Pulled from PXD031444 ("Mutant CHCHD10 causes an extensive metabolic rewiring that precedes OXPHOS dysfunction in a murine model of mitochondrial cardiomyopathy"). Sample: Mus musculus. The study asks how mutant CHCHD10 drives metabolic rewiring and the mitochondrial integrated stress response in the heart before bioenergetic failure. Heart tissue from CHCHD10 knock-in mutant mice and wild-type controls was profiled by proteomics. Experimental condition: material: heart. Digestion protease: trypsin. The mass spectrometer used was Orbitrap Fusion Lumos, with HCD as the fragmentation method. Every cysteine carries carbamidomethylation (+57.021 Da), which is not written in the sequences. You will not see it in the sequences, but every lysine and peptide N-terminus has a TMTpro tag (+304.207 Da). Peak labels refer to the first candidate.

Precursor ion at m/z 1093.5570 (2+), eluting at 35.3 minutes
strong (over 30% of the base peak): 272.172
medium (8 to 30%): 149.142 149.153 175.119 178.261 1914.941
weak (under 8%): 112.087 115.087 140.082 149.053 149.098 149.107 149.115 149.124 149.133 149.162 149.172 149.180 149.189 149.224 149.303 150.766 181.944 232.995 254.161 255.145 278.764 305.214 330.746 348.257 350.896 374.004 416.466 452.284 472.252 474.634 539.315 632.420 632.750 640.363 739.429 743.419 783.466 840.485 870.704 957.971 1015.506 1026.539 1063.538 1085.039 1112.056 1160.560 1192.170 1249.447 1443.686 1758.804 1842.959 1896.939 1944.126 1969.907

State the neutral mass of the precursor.
The value is 2185.099 Da, the product of (m/z − 1.00728) and 2.

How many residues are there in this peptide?
Residue count: 18.

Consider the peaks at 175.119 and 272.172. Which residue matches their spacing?
Observed difference: 97.053. Matching residue: proline (P). Residue mass: 97.053.

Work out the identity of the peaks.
{"imm. R-NH3": 112.087, "y1": 175.119, "y2-H2O": 254.161, "y2-NH3": 255.145, "y2": 272.172, "cleaved tag": 305.214, "b1": 452.284, "int. DTVR": 472.252, "b2": 539.315, "b3": 640.363, "b4": 739.429, "y6": 743.419, "b5": 840.485, "b16++": 957.971, "b7": 1026.539, "precursor-NH3++": 1085.039, "y11": 1160.560, "b12": 1443.686, "b16-H2O": 1896.939, "b16": 1914.941}

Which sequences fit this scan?
1) FSTVTGESGSADTVRDPR	firm, 99%

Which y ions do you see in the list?
y1, y2, y6 and y11.

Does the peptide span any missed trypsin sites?
Yes, 1: after R15.